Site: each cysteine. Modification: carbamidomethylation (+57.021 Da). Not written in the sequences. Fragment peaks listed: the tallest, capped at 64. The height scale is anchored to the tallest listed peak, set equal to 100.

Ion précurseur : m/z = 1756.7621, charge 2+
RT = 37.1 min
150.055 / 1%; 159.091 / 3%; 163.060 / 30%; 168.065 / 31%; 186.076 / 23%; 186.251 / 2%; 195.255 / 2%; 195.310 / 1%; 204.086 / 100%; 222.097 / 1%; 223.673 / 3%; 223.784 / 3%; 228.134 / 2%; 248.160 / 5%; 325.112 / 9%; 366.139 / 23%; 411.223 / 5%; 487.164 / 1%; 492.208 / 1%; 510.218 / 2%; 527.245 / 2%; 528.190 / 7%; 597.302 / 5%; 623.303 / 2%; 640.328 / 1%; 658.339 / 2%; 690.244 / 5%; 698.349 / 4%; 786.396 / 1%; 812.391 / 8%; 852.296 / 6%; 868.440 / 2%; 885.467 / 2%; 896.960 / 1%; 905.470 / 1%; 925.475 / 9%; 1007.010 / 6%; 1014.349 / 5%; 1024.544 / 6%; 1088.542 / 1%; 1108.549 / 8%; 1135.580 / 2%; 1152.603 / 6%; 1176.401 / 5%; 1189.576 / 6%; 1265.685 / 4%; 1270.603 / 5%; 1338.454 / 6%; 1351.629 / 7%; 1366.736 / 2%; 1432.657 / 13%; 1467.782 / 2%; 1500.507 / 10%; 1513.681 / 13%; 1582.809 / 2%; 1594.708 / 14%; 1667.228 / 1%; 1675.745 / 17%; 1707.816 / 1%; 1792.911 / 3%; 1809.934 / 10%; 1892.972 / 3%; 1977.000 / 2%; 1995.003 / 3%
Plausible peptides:
- LN(HexNAc2Hex8)DTTLQVLNTWYTK | fairly confident
Modifications: an N-glycan of composition HexNAc2Hex8 on N2 | Theoretical neutral mass: 3511.5122 Da | Error: -0.7 ppm | Share of listed intensity explained: 64% | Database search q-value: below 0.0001 | Residues the ladder does not order: L1-N2, T14-K15
Assigned peaks: 159.091 is immonium W; 168.065 is HexNAc-2H2O oxonium; 186.076 is HexNAc-H2O oxonium; 204.086 is HexNAc oxonium; 228.134 is b2; 248.160 is y2; 366.139 is HexHexNAc oxonium; 411.223 is y3; 527.245 is b5-H2O; 528.190 is Hex2HexNAc oxonium; 597.302 is y4; 640.328 is b6-H2O; 658.339 is b6; 698.349 is y5; 786.396 is b7; 812.391 is y6; 868.440 is b8-NH3; 885.467 is b8; 905.470 is Y0(2+); 925.475 is y7; 1007.010 is Y1(2+); 1024.544 is y8; 1108.549 is Y2(2+); 1135.580 is y9-NH3; 1152.603 is y9; 1189.576 is Y3(2+); 1265.685 is y10; 1270.603 is Y4(2+); 1351.629 is Y5(2+); 1366.736 is y11; 1467.782 is y12; 1582.809 is y13; 1809.934 is Y0

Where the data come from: The peptides result from digestion with trypsin. The fragmentation method was HCD.